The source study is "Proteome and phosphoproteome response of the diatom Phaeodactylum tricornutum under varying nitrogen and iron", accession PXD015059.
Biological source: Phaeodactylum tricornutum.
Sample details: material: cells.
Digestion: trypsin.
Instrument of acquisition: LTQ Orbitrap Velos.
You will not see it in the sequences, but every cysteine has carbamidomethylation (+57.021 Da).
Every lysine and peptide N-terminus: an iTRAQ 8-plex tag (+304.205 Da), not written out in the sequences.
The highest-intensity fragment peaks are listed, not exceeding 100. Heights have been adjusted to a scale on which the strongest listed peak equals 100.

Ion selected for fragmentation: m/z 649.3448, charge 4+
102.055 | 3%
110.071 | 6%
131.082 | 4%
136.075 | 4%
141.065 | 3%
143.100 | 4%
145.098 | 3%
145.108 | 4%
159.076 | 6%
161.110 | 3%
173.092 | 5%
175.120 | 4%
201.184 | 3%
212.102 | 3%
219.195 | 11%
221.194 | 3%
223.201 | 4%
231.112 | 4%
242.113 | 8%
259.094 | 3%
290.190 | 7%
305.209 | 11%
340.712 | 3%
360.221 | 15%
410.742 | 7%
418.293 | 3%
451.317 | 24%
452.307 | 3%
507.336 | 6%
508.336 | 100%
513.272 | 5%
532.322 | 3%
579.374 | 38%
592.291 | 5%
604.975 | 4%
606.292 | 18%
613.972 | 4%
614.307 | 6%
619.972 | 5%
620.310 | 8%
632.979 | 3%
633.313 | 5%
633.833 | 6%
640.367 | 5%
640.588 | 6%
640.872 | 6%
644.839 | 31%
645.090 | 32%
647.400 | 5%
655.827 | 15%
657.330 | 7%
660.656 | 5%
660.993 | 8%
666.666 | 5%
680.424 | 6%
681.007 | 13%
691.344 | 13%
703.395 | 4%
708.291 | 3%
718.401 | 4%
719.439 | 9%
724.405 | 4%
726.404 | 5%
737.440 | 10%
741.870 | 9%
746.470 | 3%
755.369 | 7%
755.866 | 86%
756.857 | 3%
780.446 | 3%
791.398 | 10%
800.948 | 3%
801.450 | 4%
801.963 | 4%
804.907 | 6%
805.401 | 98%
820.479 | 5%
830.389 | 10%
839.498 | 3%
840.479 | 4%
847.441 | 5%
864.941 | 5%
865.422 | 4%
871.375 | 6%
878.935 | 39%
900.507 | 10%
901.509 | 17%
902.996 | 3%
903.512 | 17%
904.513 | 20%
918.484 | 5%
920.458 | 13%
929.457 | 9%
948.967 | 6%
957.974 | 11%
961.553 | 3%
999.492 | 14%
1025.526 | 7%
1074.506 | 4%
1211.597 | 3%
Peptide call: FM[Dioxidation]SQPFHVAEVFTGTAGK (85%)
PTMs: dioxidation on M2 | Chemical formula: C104[13C]14H180N28[15N]2O33S | Error: +1.6 ppm | Intensity explained: 64% | Bond coverage: 13 of 17 | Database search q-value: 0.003 | Observed mass: 2593.350 Da | Order taken from the database: F1-Q4, P5-F6
Marked peaks: 451.32 is y1, 508.34 is y2, 579.37 is y3, 290.19 is y3++, 680.42 is y4, 340.71 is y4++, 737.44 is y5, 830.39 is b4, 1074.51 is b6, 606.29 is b7++, 655.83 is b8++, 691.34 is b9++, 755.87 is b10++, 805.40 is b11++, 878.94 is b12++, 929.46 is b13++, 957.97 is b14++, 719.44 is y5-H2O, 360.22 is y5-H2O++, 820.48 is y6-H2O, 410.74 is y6-H2O++, 920.46 is b13-H2O++, 948.97 is b14-H2O++, 999.49 is b15-H2O++, 644.84 is precursor-H2O++++, 645.09 is precursor-NH3++++, 131.08 is internal TG-CO, 141.07 is internal TG-H2O, 145.10 is internal TA-CO, 159.08 is internal TG, 173.09 is internal TA, 102.06 is E immonium, 110.07 is H immonium, 305.21 is intact tag